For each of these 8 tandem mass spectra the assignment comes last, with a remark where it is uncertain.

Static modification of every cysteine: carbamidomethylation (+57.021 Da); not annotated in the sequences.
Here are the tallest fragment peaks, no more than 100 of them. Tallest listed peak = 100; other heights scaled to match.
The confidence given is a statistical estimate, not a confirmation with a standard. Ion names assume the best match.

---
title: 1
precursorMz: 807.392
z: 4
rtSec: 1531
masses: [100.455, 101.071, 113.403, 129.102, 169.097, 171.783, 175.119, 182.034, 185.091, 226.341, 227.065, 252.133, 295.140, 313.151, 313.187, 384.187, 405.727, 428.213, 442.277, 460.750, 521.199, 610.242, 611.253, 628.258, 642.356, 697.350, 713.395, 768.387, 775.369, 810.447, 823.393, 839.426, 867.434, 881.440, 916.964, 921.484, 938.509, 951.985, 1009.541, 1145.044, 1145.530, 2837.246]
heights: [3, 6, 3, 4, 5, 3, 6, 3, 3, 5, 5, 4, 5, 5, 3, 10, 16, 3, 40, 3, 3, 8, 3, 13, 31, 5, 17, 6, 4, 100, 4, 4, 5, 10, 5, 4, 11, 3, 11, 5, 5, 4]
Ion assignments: 810.447 -> y8; 442.277 -> y4; 642.356 -> y6; 713.395 -> y7; 405.727 -> y8^2+; 628.258 -> b6; 1009.541 -> y10; 938.509 -> y9; 384.187 -> int. PSQA; 610.242 -> b6-18; 101.071 -> imm Q; 175.119 -> y1; 313.151 -> int. PSQ; 169.097 -> int. AP; 295.140 -> int. PSQ-18; 227.065 -> b2-18; 921.484 -> y9-17; 428.213 -> int. PSKD; 951.985 -> y19^2+; 313.187 -> int. PSK; 460.750 -> y9-18^2+; 185.091 -> int. PS
What it could be:
1. EDPSQAPSKDPTAAALNGGHCLAQPAAEPGLR: 90%
Modified residues: only the fixed ones | Formula: C135H216N42O48S | Calculated monoisotopic mass: 3225.5473 Da | Bond coverage: 9 of 31 | Species: Mus musculus | Precursor neutral mass: 3225.539 Da

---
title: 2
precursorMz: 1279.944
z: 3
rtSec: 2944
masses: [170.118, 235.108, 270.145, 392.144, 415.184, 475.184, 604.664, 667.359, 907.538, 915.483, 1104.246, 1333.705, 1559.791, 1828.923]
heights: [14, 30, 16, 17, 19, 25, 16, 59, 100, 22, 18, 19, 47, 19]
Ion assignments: 907.538 -> y8; 667.359 -> y12^2+; 1559.791 -> y14; 235.108 -> a2; 475.184 -> b4-18; 1333.705 -> y12; 1828.923 -> y17; 392.144 -> b3; 270.145 -> int. PAT
What it could be:
1. DFETLENWM[Oxidation]LQTLNEEPATPEPEAEPPRAPELK: 60%
Precursor neutral mass: 3836.810 Da

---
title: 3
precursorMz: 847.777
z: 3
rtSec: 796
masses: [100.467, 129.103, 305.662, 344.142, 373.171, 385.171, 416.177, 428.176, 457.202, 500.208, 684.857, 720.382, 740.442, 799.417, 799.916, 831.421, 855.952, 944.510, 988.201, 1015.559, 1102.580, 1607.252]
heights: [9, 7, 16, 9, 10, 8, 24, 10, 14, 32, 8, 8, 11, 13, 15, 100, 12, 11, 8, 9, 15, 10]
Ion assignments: 831.421 -> y8; 799.916 -> b15^2+ isotope; 1102.580 -> y11; 799.417 -> b15^2+; 855.952 -> b16^2+; 740.442 -> b6; 944.510 -> y9; 1015.559 -> y10; 720.382 -> b13^2+; 684.857 -> b12^2+; 129.103 -> y1-18
What it could be:
1. KRPETKPSSDLEASALPAQETASK: 90%
Modified residues: none | Formula: C107H181N31O40 | Calculated monoisotopic mass: 2540.3082 Da | Bond coverage: 6 of 23 | Species: Mus musculus | Precursor neutral mass: 2540.309 Da

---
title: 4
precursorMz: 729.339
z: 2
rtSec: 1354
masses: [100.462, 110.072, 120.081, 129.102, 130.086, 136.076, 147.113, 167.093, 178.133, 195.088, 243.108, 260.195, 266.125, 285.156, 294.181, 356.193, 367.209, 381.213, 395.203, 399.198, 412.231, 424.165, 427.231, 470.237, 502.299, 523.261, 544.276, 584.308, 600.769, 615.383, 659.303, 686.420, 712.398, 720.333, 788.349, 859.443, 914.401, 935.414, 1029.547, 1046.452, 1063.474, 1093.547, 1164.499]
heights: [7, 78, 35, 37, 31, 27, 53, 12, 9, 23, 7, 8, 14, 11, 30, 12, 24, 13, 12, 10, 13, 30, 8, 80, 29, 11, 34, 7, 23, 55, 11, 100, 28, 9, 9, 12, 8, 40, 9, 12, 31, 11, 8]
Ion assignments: 110.072 -> imm H; 147.113 -> y1; 935.414 -> y7; 129.102 -> y1-18; 120.081 -> imm F; 544.276 -> y4; 1063.474 -> y8; 130.086 -> y1-17; 294.181 -> y2; 136.076 -> imm Y; 367.209 -> a4; 195.088 -> int. GH; 600.769 -> y9^2+; 266.125 -> int. HQ; 381.213 -> y3; 395.203 -> b4; 1046.452 -> y8-17; 167.093 -> int. GH-28; 659.303 -> y5; 523.261 -> b5; 720.333 -> precursor-18^2+; 788.349 -> y6; 1164.499 -> b10; 914.401 -> b8
What it could be:
1. LSGHQFEDYSFK: 99%
Modified residues: none | Formula: C67H92N16O21 | Calculated monoisotopic mass: 1456.6623 Da | Bond coverage: 9 of 11 | Species: Mus musculus | Precursor neutral mass: 1456.663 Da

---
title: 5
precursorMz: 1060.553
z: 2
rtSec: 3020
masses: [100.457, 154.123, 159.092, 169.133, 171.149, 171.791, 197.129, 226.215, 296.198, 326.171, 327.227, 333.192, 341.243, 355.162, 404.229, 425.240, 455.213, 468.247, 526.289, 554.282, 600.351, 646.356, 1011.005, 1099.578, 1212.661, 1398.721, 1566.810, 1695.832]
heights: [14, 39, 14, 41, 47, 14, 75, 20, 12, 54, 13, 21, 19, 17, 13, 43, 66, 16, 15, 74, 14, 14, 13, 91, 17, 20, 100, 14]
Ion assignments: 1566.810 -> y14; 1099.578 -> y9; 197.129 -> b2; 554.282 -> b5; 455.213 -> int. PVEE; 326.171 -> int. PVE; 425.240 -> b4; 169.133 -> a2; 333.192 -> y2; 1398.721 -> y12; 355.162 -> int. EPAG; 1212.661 -> y10; 468.247 -> int. PAGEL; 526.289 -> a5; 646.356 -> y5; 159.092 -> imm W; 1011.005 -> y18^2+; 404.229 -> y3; 296.198 -> b3
What it could be:
1. VPVEEPAGELPLNEIEAWK: 99%
Modified residues: none | Formula: C97H150N22O31 | Calculated monoisotopic mass: 2119.0837 Da | Bond coverage: 11 of 18 | Species: Mus musculus | Precursor neutral mass: 2119.091 Da

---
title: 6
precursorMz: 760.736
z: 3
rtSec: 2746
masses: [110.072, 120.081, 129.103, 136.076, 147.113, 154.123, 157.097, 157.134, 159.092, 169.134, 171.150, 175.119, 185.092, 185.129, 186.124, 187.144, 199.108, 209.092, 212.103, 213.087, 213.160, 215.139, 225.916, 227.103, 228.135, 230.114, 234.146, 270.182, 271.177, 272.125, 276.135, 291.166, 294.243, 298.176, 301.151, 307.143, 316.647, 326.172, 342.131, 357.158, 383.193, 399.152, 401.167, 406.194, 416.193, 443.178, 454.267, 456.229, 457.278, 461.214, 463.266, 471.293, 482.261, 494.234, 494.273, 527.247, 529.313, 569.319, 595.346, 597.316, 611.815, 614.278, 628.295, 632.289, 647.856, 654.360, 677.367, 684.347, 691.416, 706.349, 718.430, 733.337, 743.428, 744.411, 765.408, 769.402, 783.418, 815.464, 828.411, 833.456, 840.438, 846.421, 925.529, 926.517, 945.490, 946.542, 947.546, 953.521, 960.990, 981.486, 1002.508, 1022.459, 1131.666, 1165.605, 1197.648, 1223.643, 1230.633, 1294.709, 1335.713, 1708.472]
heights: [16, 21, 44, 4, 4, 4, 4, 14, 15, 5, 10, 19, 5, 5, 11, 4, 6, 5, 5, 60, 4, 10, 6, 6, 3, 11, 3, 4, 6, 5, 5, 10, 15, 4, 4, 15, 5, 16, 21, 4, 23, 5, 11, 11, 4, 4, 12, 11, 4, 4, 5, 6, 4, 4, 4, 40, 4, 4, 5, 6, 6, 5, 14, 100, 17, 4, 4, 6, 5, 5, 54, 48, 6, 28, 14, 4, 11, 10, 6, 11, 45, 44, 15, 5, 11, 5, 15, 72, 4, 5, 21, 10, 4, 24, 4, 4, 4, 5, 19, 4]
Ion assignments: 632.289 -> y6; 953.521 -> b9; 213.087 -> int. PD; 733.337 -> y7; 840.438 -> b8; 846.421 -> y8; 129.103 -> int. VG-28; 527.247 -> int. PEDGK; 1165.605 -> b11; 383.193 -> int. GLPD; 120.081 -> imm F; 342.131 -> int. PED; 1002.508 -> y10; 1335.713 -> b13; 326.172 -> int. LPD; 110.072 -> imm H; 925.529 -> a9; 157.134 -> a2; 765.408 -> b7-18; 406.194 -> y4; 186.124 -> int. GK; 783.418 -> b7; 945.490 -> y9; 291.166 -> y3; 215.139 -> int. LT; 597.316 -> b5; 199.108 -> int. TP; 684.347 -> b6; 227.103 -> int. PE; 828.411 -> y8-18; 614.278 -> y6-18; 209.092 -> int. PE-18; 185.129 -> b2; 185.092 -> int. PD-28; 276.135 -> int. FQ; 399.152 -> int. PEDG; 595.346 -> int. PDLGVL; 316.647 -> y6^2+; 443.178 -> int. TPED; 157.097 -> int. VG; 187.144 -> int. LT-28; 270.182 -> int. VGL; 1230.633 -> y12; 482.261 -> int. PDLGV; 213.160 -> int. VL; 569.319 -> a5; 301.151 -> int. DGK; 234.146 -> y2
What it could be:
1. AIFQHSVGLPDLGVLTPEDGKS: 99%
Modified residues: none | Formula: C102H162N26O33 | Calculated monoisotopic mass: 2279.1798 Da | Bond coverage: 16 of 21 | Species: Mus musculus | Precursor neutral mass: 2279.186 Da

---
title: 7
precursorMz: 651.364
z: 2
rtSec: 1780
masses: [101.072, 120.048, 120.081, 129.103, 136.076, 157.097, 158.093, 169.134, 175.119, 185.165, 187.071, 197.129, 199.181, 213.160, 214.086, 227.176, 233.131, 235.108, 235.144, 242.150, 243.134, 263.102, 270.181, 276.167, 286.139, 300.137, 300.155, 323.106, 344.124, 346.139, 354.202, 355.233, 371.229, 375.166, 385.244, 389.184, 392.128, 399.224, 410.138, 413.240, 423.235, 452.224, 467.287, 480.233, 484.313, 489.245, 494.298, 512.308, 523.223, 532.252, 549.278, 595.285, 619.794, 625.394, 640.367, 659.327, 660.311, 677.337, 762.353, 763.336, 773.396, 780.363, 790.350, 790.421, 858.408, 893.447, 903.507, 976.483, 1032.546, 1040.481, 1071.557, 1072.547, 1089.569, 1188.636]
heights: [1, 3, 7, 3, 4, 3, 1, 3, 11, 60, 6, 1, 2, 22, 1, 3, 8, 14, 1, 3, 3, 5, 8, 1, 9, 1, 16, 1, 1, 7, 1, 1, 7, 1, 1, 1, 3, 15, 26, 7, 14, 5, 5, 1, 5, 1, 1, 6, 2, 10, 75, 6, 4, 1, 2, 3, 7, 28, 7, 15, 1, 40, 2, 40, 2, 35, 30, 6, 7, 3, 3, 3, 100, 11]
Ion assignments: 1089.569 -> y10; 549.278 -> y5; 185.165 -> a2; 790.421 -> y7; 903.507 -> y8; 677.337 -> y6; 213.160 -> b2; 300.155 -> int. GEL; 399.224 -> b4; 175.119 -> y1; 1188.636 -> y11; 532.252 -> y5-17; 286.139 -> int. VGE; 270.181 -> b3; 1032.546 -> y9; 413.240 -> int. GELL; 371.229 -> a4; 660.311 -> y6-17; 187.071 -> int. GE; 512.308 -> b5; 484.313 -> a5; 452.224 -> y4; 136.076 -> imm Y; 1071.557 -> y10-18; 227.176 -> int. LL; 129.103 -> int. VG-28; 243.134 -> int. EL; 157.097 -> int. VG; 242.150 -> int. LQ; 1072.547 -> y10-17; 199.181 -> int. LL-28; 773.396 -> y7-17; 375.166 -> int. PGGY; 625.394 -> b6; 355.233 -> int. LLQ; 494.298 -> b5-18; 101.072 -> imm Q; 158.093 -> y1-17
What it could be:
1. IVGELLQPGGYR: 99%
Modified residues: none | Formula: C59H96N16O17 | Calculated monoisotopic mass: 1300.7139 Da | Bond coverage: 9 of 11 | Species: Mus musculus | Precursor neutral mass: 1300.713 Da

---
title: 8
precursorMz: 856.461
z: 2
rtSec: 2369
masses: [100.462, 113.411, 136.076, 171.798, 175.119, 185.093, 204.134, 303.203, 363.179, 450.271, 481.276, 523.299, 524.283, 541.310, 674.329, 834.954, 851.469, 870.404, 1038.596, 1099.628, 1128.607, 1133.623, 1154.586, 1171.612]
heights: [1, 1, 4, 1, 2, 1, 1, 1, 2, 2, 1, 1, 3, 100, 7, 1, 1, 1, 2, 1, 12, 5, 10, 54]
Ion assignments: 541.310 -> b5; 1171.612 -> y11; 1154.586 -> y11-17; 524.283 -> b5-17; 175.119 -> y1; 185.093 -> int. PS; 523.299 -> b5-18
What it could be:
1. RSTVPSGPPMTAILER: 55%
Precursor neutral mass: 1710.907 Da

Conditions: Organism(s): Mus musculus. Experimental condition: strain: NIH3T3; material: cell lysate; extract: biotinylated 20(S)-hydroxycholesterol probe pulldown. Cleavage enzyme: trypsin. The spectra were recorded with HCD fragmentation.